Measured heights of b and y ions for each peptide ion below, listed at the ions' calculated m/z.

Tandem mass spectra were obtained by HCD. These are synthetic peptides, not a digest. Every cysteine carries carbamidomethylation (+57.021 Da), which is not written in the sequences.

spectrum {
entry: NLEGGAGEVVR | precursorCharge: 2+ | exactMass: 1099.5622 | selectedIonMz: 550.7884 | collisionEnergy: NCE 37
m/z,Relative intensity %,label
175.119,23,y1
228.134,25,b2
274.187,6,y2
315.682,1,y6²⁺
357.177,12,b3
373.256,13,y3
414.198,1,b4
471.220,5,b5
502.298,3,y4
559.320,21,y5
630.357,9,y6
687.378,17,y7
744.400,100,y8
873.442,94,y9
986.527,1,y10
}

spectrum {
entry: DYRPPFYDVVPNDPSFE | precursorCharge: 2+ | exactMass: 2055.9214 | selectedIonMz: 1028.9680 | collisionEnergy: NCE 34
m/z,Relative intensity %,label
148.060,7,y1
279.098,2,b2
295.129,44,y2
382.161,8,y3
435.199,28,b3
479.214,100,y4
527.735,2,b8²⁺
532.251,1,b4
577.269,2,b9²⁺
594.241,18,y5
626.803,1,b10²⁺
675.330,1,b11²⁺
708.284,2,y6
776.373,4,b6
805.336,80,y7
838.391,1,b14²⁺
904.405,6,y8
939.436,8,b7
1054.463,36,b8
1153.531,23,b9
1252.600,65,b10
1463.695,2,b12
1578.722,2,b13
}

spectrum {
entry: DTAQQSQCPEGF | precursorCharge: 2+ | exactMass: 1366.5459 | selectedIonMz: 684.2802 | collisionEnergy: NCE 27
m/z,Relative intensity %,label
166.086,34,y1
217.082,14,b2
223.108,38,y2
288.119,5,b3
416.178,17,b4
449.203,100,y4
544.236,22,b5
609.234,45,y5
631.268,16,b6
759.327,14,b7
824.324,12,y7
919.357,28,b8
952.383,8,y8
}

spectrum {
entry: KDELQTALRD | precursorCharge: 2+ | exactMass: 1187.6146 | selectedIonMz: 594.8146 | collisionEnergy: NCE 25
m/z,Relative intensity %,label
134.045,1,y1
244.129,31,b2
290.146,16,y2
373.172,21,b3
403.230,13,y3
474.267,21,y4
486.256,18,b4
528.296,76,b9²⁺
575.315,63,y5
614.314,17,b5
703.373,62,y6
715.362,6,b6
786.399,8,b7
816.457,38,y7
899.483,7,b8
945.500,49,y8
1060.527,100,y9
}

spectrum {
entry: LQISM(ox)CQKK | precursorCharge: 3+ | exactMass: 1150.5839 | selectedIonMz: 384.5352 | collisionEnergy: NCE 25
m/z,Relative intensity %,label
147.113,10,y1
242.150,26,b2
275.208,2,y2
355.670,6,y5²⁺
399.186,40,y6²⁺
455.728,100,y7²⁺
519.757,24,y8²⁺
563.297,7,y4
710.332,6,y5
797.364,21,y6
}

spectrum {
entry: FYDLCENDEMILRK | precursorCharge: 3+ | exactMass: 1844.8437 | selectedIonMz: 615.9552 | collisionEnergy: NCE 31
m/z,Relative intensity %,label
147.113,9,y1
303.214,11,y2
311.139,14,b2
330.715,2,y5²⁺
416.298,18,y3
426.166,24,b3
509.771,4,y8²⁺
529.382,16,y4
574.292,5,y9²⁺
654.308,58,y10²⁺
660.423,17,y5
710.850,34,y11²⁺
768.363,100,y12²⁺
789.465,19,y6
849.895,31,y13²⁺
904.492,13,y7
1018.535,22,y8
1147.578,19,y9
1307.608,12,y10
}

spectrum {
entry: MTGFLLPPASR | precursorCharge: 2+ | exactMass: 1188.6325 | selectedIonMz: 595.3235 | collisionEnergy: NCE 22
m/z,Relative intensity %,label
175.119,1,y1
233.095,9,b2
262.151,1,y2
264.150,1,y5²⁺
290.117,3,b3
377.235,1,y7²⁺
430.241,2,y4
437.185,8,b4
450.769,1,y8²⁺
479.279,1,y9²⁺
527.294,100,y5
529.803,2,y10²⁺
550.269,13,b5
640.378,33,y6
663.353,22,b6
753.462,23,y7
760.406,1,b7
900.530,3,y8
928.496,1,b9
957.552,13,y9
1015.528,1,b10
1058.599,2,y10
}

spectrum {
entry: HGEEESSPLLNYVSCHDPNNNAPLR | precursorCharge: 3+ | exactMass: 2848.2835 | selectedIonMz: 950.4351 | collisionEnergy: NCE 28
m/z,Relative intensity %,label
175.119,10,y1
195.088,30,b2
324.130,11,b3
385.256,17,y3
453.173,9,b4
456.293,6,y4
540.254,7,b10²⁺
570.336,7,y5
574.284,14,y10²⁺
582.215,17,b5
597.275,13,b11²⁺
669.247,8,b6
678.807,16,b12²⁺
697.815,18,y12²⁺
756.279,16,b7
828.881,6,y14²⁺
885.902,14,y15²⁺
895.474,100,y8
942.445,21,y16²⁺
966.416,22,b9
977.915,44,b17²⁺
1010.501,23,y9
1047.513,30,y18²⁺
1079.500,12,b10
1091.029,9,y19²⁺
1134.545,13,y20²⁺
1147.560,13,y10
1193.543,18,b11
1199.066,10,y21²⁺
1307.591,8,y11
1356.607,30,b12
1356.620,30,y24²⁺
1394.623,33,y12
1493.691,7,y13
}

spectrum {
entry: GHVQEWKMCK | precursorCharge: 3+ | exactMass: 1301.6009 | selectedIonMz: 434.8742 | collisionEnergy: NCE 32
m/z,Relative intensity %,label
147.113,14,y1
195.088,100,b2
211.611,1,b4²⁺
219.596,1,y3²⁺
283.643,3,y4²⁺
294.156,34,b3
307.143,43,y2
369.172,1,b6²⁺
376.683,13,y5²⁺
422.215,22,b4
438.184,62,y3
441.204,1,y6²⁺
498.740,2,b8²⁺
505.233,7,y7²⁺
551.257,29,b5
554.768,13,y8²⁺
566.279,35,y4
623.297,2,y9²⁺
737.337,6,b6
752.358,13,y5
881.401,14,y6
996.472,1,b8
1009.459,2,y7
}